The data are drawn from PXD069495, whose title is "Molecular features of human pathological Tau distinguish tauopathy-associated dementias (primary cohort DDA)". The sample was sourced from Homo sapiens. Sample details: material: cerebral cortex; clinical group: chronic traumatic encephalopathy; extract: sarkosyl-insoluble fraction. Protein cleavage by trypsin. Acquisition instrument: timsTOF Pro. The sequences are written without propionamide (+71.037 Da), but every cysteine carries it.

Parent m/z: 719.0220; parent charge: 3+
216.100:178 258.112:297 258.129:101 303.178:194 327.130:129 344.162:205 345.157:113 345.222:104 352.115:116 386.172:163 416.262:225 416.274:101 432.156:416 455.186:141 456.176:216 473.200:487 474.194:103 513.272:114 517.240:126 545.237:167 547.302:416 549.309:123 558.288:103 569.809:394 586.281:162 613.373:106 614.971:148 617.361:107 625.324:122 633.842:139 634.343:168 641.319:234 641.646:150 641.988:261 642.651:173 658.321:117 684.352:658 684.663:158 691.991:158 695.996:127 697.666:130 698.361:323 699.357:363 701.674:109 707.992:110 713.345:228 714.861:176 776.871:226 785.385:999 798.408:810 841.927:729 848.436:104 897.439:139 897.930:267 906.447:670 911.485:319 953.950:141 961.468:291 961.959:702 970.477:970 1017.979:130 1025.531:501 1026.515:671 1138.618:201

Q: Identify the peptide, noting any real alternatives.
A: SQQEICEQLNINHMIQR
Confidence: 0.99

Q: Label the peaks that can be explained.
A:
y12^2: 785.385
y15^2: 970.477
y6: 798.408
y13^2: 841.927
y15-17^2: 961.959
y14^2: 906.447
y5: 684.352
y8: 1025.531
b4: 473.200
y4: 547.302
internal-CEQ: 432.156
y9^2: 569.809
y11^2: 698.361
y7: 911.485
y15-18^2: 961.468
y14-17^2: 897.930
p-17^3: 713.345
y12-17^2: 776.871
y3: 416.262
b4-17: 456.176
y9: 1138.618
y2: 303.178
b2: 216.100
y10^2 iso1: 634.343
internal-QEIC: 545.237
b5: 586.281
b4-18: 455.186
y10^2: 633.842
y14-18^2: 897.439
b3-17: 327.130
y10-17^2: 625.324
y8^2: 513.272
a5: 558.288

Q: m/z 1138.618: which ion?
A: m/z 1138.618 is assigned as y9, that is, the last 9 residues (LNINHMIQR), charge 1+.

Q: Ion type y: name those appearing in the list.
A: y2, y3, y4, y5, y6, y7, y8, y9, y10, y11, y12, y13, y14 and y15.